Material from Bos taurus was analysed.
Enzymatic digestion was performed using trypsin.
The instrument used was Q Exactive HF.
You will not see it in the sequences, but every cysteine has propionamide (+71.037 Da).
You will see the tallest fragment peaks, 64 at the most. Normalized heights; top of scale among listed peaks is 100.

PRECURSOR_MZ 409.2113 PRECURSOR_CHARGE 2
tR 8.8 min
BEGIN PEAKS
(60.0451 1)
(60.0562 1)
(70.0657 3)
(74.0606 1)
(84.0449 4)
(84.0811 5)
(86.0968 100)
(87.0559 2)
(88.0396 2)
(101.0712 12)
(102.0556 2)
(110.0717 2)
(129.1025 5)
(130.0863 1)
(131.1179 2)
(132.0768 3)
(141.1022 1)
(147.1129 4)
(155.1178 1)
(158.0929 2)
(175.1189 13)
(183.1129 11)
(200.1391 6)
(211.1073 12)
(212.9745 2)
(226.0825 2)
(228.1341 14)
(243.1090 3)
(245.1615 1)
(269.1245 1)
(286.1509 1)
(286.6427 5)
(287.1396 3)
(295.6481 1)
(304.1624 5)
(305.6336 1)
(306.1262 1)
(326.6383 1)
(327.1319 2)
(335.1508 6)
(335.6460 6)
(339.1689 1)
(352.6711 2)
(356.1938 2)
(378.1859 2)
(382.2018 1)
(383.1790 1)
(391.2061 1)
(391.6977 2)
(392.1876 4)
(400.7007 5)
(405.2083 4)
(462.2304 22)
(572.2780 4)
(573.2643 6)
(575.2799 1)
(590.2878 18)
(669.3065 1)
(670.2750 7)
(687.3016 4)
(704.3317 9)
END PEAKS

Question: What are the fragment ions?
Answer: 175.1189 = y1 +R, 304.1624 = y2 +E, 405.2083 = y3 +T, 462.2304 = y4 +G, 590.2878 = y5 +Q, 295.6481 = y5++, 704.3317 = y6 +N, 352.6711 = y6++, 228.1341 = b2 +LN, 356.1938 = b3 +Q, 158.0929 = y1-NH3, 286.1509 = y2-H2O, 572.2780 = y5-H2O, 573.2643 = y5-NH3, 286.6427 = y5-H2O++, 687.3016 = y6-NH3, 211.1073 = b2-NH3, 339.1689 = b3-NH3, 200.1391 = a2, 400.7007 = precursor-NH3++, 243.1090 = internal NQ, 74.0606 = imm(T), 84.0449 = imm(E-H2O), 86.0968 = imm(L/I), 87.0559 = imm(N), 101.0712 = imm(Q), 102.0556 = imm(E)

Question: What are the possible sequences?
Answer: LNQGTER
Confidence: high, 99%

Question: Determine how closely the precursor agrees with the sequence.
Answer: Compared with the calculated m/z (409.2118), the error amounts to -1.1 ppm.

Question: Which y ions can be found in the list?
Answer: y1, y2, y3, y4, y5 and y6.

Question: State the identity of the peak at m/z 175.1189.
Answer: The peak at m/z 175.1189 is y1: the last residue (R), charge 1+.

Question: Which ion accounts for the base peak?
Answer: Peak at m/z 86.0968, assigned imm(L/I): the immonium ion of leucine or isoleucine.